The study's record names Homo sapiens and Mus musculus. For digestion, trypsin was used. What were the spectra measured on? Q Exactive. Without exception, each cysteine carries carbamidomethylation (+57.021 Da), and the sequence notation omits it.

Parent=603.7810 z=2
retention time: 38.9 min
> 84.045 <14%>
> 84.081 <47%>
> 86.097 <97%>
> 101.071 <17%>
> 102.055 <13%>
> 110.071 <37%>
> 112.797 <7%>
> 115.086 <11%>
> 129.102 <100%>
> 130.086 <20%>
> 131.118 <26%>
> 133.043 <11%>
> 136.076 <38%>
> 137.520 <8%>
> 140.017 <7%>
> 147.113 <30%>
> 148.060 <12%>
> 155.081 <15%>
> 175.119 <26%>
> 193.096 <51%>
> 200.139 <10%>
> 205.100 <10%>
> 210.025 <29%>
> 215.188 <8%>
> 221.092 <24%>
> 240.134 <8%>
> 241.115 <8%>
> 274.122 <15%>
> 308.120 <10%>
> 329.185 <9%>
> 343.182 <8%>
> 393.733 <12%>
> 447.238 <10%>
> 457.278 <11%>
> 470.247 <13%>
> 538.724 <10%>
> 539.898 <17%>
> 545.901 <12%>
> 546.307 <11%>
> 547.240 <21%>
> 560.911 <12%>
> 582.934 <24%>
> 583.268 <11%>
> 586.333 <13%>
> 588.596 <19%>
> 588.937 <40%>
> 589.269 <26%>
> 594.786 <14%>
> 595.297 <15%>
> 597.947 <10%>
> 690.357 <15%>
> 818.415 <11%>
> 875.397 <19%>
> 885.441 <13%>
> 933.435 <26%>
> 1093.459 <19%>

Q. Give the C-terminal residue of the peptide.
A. Lysine, i.e. K.

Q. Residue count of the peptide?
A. 10 amino acid residues.

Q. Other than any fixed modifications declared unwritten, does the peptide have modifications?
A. No, nothing to report.

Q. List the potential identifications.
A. ICDQSGVHYK, 99%

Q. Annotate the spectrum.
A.
mz,ion
84.045,immonium Q-NH3
84.081,immonium K-NH3
86.097,immonium L/I
101.071,immonium Q
110.071,immonium H
129.102,y1-H2O
130.086,y1-NH3
133.043,immonium C(cam)
136.076,immonium Y
147.113,y1
274.122,b2
447.238,y3
538.724,y9-NH3^2+
546.307,y4
547.240,y9^2+
690.357,y6
818.415,y7
933.435,y8

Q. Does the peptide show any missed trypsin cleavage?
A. Missed cleavages: none.

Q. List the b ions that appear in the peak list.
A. b2.